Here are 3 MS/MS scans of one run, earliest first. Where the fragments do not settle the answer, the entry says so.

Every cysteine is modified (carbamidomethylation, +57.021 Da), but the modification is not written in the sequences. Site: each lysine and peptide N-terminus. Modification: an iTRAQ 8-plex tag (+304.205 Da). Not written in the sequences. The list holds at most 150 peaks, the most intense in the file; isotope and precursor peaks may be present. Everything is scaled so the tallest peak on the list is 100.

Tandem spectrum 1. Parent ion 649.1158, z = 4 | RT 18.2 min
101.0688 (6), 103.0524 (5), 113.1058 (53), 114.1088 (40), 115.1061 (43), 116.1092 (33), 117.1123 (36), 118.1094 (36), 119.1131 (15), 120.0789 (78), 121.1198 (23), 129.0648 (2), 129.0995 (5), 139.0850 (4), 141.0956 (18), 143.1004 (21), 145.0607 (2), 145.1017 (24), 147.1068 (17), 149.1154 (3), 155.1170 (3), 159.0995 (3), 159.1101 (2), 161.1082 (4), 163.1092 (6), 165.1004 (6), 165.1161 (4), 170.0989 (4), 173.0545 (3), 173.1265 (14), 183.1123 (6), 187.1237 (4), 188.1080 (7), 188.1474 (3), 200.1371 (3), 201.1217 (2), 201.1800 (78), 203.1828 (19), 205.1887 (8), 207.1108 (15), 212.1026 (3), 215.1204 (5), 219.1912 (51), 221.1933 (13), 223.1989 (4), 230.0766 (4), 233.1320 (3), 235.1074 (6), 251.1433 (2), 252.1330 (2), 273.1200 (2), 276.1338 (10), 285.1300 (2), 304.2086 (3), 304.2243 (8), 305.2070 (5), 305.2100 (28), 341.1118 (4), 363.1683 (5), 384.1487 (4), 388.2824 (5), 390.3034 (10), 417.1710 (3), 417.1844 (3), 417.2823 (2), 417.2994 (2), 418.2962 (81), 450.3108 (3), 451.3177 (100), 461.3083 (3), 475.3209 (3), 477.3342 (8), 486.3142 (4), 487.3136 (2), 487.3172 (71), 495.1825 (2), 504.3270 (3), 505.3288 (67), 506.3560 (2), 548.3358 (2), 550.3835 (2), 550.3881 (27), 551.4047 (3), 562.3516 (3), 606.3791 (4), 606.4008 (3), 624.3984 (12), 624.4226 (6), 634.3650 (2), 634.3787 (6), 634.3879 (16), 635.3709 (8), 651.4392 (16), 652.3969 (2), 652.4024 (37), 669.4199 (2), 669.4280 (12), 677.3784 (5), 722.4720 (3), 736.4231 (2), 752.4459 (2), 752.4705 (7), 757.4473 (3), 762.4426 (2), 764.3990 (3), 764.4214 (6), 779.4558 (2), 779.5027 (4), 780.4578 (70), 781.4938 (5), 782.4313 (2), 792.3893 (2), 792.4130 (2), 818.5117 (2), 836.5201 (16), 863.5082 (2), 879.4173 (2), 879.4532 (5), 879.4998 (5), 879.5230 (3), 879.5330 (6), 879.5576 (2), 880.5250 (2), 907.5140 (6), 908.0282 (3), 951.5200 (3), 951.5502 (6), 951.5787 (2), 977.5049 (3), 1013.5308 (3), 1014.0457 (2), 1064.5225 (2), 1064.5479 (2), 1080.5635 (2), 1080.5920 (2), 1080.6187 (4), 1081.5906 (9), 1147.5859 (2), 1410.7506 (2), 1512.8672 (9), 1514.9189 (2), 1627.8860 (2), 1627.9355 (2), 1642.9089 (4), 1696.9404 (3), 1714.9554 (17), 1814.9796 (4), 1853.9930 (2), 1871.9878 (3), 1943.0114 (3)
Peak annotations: 113.1058 reporter, 114.1088 reporter, 115.1061 reporter, 116.1092 reporter, 117.1123 reporter, 118.1094 reporter, 119.1131 reporter, 121.1198 reporter, 129.0648 int GA, 145.0607 int N[+0.9840]G-CO, 173.0545 int N[+0.9840]G, 230.0766 int N[+0.9840]GG, 235.1074 int SF, 276.1338 int FQ, 363.1683 int SFQ, 390.3034 a1, 418.2962 b1, 451.3177 y1, 477.3342 a2, 487.3172 b2-H2O, 505.3288 b2, 548.3358 int DK, 550.3881 y2, 562.3516 int KE, 624.3984 a3, 634.3879 b3-H2O, 635.3709 int SDK, 651.4392 y3, 652.4024 b3, 677.3784 int DKE, 722.4720 y4, 757.4473 b8++, 762.4426 b4-H2O, 779.5027 y5, 780.4578 b4, 818.5117 y6-H2O, 836.5201 y6, 879.4998 b10++, 879.5230 b5, 880.5250 b5 isotope, 907.5140 y12++, 951.5502 y7, 1013.5308 b14-H2O++, 1014.0457 b14-NH3++, 1064.5479 b7-NH3, 1080.5920 y8, 1081.5906 b7, 1512.8672 y9, 1627.9355 y10, 1642.9089 b9, 1696.9404 y11-H2O, 1714.9554 y11, 1814.9796 b11, 1853.9930 b12-H2O, 1871.9878 b12, 1943.0114 b13
Top hit: LSFQVSDKEN[+0.9840]GGATVK
Match probability: 99%
Alternatives: none
Matched intensity: 59% | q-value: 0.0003 | Precursor neutral mass: 2592.434 Da

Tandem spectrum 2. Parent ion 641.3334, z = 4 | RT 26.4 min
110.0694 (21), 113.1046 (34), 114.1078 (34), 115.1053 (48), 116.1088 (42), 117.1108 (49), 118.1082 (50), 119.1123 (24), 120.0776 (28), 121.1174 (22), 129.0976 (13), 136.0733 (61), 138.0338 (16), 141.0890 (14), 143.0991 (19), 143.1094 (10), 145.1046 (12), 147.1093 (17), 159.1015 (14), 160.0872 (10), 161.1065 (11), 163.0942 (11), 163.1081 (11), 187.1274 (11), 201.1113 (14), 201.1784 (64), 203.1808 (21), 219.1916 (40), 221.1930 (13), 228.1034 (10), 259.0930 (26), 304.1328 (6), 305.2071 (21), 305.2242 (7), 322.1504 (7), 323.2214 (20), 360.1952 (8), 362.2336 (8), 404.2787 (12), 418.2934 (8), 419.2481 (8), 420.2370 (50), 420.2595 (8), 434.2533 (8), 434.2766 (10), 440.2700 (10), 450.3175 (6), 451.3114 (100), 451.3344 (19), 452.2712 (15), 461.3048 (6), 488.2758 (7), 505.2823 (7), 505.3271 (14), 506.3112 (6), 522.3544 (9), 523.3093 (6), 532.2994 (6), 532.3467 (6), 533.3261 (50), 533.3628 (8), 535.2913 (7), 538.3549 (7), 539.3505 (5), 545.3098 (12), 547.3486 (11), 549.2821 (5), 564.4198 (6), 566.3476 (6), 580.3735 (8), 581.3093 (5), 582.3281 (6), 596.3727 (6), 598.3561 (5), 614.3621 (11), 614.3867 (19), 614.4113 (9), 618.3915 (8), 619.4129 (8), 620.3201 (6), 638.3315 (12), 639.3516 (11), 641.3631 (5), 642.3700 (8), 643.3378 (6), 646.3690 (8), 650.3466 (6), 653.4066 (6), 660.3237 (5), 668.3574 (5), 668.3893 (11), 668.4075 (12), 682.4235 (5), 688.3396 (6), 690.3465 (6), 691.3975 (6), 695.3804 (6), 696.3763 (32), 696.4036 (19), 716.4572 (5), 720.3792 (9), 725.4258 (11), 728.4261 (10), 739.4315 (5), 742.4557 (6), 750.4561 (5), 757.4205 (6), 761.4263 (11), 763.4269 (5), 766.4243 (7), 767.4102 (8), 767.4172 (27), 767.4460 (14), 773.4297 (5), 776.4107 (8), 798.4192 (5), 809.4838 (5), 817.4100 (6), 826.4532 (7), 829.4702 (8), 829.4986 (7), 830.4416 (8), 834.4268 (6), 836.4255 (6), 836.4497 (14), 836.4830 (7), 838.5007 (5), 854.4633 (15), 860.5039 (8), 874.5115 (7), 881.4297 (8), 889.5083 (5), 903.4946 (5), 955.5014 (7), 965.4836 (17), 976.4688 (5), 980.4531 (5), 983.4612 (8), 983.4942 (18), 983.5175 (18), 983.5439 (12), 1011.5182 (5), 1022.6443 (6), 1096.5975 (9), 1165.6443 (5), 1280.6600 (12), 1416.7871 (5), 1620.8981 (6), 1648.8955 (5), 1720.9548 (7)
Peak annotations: 110.0694 imm H, 113.1046 reporter, 114.1078 reporter, 115.1053 reporter, 116.1088 reporter, 117.1108 reporter, 118.1082 reporter, 119.1123 reporter, 121.1174 reporter, 136.0733 imm Y, 404.2787 b1, 451.3114 y1, 505.3271 a2, 533.3261 b2, 566.3476 y2, 668.3893 a3, 696.3763 b3, 767.4172 b4, 826.4532 a5, 836.4497 b5-H2O, 854.4633 b5, 955.5014 a6, 965.4836 b6-H2O, 983.4942 b6, 1096.5975 b7
Top hit: VEYASQ[+0.9840]ILFHEMNQDK isolated at M+1
Match probability: 60%
Alternatives: VEYASQ[+0.9840]ILFHEMNQ[+0.9840]DK (confidence 20%); VEYASQ[+0.9840]ILFHEMN[+0.9840]QDK (confidence 5%); something unlisted (confidence 15%)
Precursor neutral mass: 2561.304 Da (M+1 peak)

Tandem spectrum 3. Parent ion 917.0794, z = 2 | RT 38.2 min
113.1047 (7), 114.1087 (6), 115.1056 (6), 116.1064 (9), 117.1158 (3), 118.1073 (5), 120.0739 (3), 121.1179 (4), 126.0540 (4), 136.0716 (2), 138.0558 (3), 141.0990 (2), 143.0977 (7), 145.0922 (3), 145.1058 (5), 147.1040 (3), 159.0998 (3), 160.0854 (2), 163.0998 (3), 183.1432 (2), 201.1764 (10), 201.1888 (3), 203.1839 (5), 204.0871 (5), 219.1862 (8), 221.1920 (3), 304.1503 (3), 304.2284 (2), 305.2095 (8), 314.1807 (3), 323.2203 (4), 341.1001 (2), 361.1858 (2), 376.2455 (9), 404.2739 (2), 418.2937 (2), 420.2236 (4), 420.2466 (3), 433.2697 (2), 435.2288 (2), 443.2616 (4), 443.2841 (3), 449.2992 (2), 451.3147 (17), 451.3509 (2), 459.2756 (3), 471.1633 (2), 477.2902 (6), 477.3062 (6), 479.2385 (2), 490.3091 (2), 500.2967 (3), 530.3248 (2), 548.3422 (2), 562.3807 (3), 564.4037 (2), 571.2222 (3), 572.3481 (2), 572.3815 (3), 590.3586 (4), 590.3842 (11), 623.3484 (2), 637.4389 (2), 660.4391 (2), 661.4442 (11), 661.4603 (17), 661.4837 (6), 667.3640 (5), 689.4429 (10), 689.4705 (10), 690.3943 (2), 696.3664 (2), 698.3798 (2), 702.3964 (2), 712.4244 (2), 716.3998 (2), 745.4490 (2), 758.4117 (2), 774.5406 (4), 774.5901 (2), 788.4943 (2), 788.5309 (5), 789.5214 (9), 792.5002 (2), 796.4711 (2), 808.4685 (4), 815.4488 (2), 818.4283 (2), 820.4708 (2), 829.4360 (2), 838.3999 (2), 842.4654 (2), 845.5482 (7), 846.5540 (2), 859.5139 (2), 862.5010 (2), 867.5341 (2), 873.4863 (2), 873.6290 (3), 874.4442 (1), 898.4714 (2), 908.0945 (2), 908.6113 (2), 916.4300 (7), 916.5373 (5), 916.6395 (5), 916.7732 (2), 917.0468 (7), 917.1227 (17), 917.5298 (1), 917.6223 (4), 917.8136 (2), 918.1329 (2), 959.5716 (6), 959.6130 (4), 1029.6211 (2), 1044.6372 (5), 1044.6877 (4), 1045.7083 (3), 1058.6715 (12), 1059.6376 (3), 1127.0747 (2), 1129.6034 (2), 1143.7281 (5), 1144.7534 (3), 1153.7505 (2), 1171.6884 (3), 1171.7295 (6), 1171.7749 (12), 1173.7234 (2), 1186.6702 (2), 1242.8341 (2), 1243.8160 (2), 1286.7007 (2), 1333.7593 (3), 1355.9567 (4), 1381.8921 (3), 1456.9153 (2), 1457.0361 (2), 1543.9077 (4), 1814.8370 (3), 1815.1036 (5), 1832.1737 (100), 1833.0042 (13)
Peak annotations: 113.1047 reporter, 114.1087 reporter, 115.1056 reporter, 116.1064 reporter, 117.1158 reporter, 118.1073 reporter, 121.1179 reporter, 376.2455 b1, 449.2992 a2, 451.3147 y1, 477.2902 b2, 562.3807 a3, 564.4037 y2, 572.3815 y8++, 590.3842 b3, 661.4603 y3, 689.4429 b4, 774.5406 y4, 788.5309 b5, 845.5482 b6, 846.5540 b6 isotope, 908.0945 precursor-NH3++, 959.5716 b7, 1044.6877 y7, 1058.6715 b8, 1143.7281 y8, 1171.7295 b9, 1242.8341 y9, 1381.8921 b11, 1456.9153 y11
Top hit: ATLVVGNVLPLK isolated at M+1
Match probability: 99%
Alternatives: none
Matched intensity: 27% | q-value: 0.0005 | Precursor neutral mass: 1832.144 Da (M+1 peak)

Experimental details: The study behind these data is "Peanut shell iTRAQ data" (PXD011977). The biological material was derived from Arachis hypogaea. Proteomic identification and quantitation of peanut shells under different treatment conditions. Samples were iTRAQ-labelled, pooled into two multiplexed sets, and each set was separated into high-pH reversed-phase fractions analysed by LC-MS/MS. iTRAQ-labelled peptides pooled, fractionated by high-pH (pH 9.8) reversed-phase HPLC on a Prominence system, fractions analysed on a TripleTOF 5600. The sample: run type: fraction series; material: shell; extract: high-pH reversed-phase peptide fraction; itraq channels: mixed treatment conditions. Digestion: trypsin. Data were collected on TripleTOF 5600.